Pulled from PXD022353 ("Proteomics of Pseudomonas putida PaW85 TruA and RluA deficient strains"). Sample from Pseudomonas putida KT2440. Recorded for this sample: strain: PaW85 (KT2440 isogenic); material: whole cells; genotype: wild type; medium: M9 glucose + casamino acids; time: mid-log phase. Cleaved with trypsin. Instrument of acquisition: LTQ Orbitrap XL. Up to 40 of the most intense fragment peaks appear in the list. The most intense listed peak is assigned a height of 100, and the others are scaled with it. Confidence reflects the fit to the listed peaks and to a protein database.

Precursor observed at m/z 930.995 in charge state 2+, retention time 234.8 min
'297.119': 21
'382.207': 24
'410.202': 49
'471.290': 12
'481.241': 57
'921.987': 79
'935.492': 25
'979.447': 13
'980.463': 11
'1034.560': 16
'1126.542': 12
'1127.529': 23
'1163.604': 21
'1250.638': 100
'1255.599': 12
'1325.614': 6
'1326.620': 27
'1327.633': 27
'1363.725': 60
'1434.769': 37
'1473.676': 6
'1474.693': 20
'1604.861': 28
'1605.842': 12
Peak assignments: y9 935.49, y10 1034.56, y11 1163.60, y12 1250.64, y13 1363.73, y14 1434.77, y16 1604.86, b3-NH3 297.12, b4-NH3 410.20, b5-NH3 481.24, parent-H2O^2+ 921.99
Likeliest peptide: QQGLALSEVSDFVALAGR
Certainty: 90%
Mods: none
Calculated monoisotopic mass: 1859.9741 Da
Matched intensity: 70%
Backbone bonds with an ion: 7 of 17
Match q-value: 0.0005
Protein: P-type Zn(2+) transporter (cadA-III, Q88CP1)
Protein positions: 498-515